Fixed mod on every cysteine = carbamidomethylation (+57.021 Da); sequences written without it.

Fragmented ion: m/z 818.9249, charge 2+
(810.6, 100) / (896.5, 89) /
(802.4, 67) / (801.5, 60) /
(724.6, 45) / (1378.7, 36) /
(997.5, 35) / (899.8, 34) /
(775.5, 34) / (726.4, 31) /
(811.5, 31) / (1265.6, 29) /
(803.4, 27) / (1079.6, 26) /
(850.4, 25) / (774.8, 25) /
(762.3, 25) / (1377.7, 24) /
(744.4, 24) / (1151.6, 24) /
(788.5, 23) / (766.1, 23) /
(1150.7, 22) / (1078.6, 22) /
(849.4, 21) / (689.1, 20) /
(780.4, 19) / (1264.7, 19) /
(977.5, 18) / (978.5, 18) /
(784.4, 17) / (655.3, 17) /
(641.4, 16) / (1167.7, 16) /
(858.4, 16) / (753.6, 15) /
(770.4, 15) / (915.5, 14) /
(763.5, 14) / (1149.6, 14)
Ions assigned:
y8 762.3
y9 849.4
y10 977.5
y11 1078.6
y12 1149.6
y13 1264.7
y14 1377.7
y15(2+) 753.6
b7 788.5
b7-18 770.4
b8-17 858.4
y8-18 or y15-18(2+) 744.4
y8 iso1 763.5
What it could be:
1. MKLDATQSAGMITAAK [99%]
Modified residues: none
Monoisotopic mass: 1635.8324 Da
Intensity explained: 22%
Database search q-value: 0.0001
Measured neutral mass: 1635.835 Da

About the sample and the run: Organism of origin: Chlamydomonas reinhardtii. The protein sample was treated with trypsin for digestion. Peptides were fragmented with CID. Fragment m/z values are accurate only to about 0.5.